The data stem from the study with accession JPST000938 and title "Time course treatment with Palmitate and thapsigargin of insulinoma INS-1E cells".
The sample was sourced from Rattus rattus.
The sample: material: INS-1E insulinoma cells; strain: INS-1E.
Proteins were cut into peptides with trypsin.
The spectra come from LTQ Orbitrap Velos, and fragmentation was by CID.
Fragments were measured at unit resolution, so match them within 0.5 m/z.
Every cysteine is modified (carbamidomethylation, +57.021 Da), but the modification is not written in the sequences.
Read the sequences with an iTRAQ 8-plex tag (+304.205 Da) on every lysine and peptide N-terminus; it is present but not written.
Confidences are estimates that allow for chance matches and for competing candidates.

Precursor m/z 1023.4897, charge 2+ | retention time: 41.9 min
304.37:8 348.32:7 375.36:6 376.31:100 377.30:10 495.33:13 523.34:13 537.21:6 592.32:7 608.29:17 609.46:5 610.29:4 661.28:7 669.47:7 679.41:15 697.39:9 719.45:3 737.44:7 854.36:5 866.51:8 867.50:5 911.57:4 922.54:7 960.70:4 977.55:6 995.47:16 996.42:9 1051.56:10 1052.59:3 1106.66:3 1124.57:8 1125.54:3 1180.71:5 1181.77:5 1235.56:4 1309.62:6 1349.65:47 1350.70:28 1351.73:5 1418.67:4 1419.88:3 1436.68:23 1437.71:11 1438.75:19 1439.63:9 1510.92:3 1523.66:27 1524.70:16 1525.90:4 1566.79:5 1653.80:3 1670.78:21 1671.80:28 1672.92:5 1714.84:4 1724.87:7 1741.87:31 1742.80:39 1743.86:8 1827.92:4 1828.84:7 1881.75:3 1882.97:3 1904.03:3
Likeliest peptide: AFSSPQEEEEAGFTGR [0.99]
PTMs: only the fixed ones
Mass error: +0.2 ppm
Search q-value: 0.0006
Protein: Elongin-A (Eloa, Q63187)
Position in protein: 512-527
Observed mass: 2044.965 Da
Interpreted peaks:
537.21,y5
608.29,y6
737.44,y7
866.51,y8
995.47,y9
1124.57,y10
1349.65,y12
1436.68,y13
1523.66,y14
1670.78,y15
376.31,b1
523.34,b2
697.39,b4
922.54,b6
1051.56,b7
1180.71,b8
1309.62,b9
1438.75,b10
1566.79,b12
977.55,y9-H2O
1106.66,y10-H2O
1235.56,y11-NH3
1418.67,y13-H2O
1653.80,y15-NH3
592.32,b3-H2O
679.41,b4-H2O
348.32,a1
495.33,a2
669.47,a4
377.30,b1 isotope
609.46,y6 isotope
867.50,y8 isotope
996.42,y9 isotope
1052.59,b7 isotope
1125.54,y10 isotope
1181.77,b8 isotope
1350.70,y12 isotope
1437.71,y13 isotope
1439.63,b10 isotope
1524.70,y14 isotope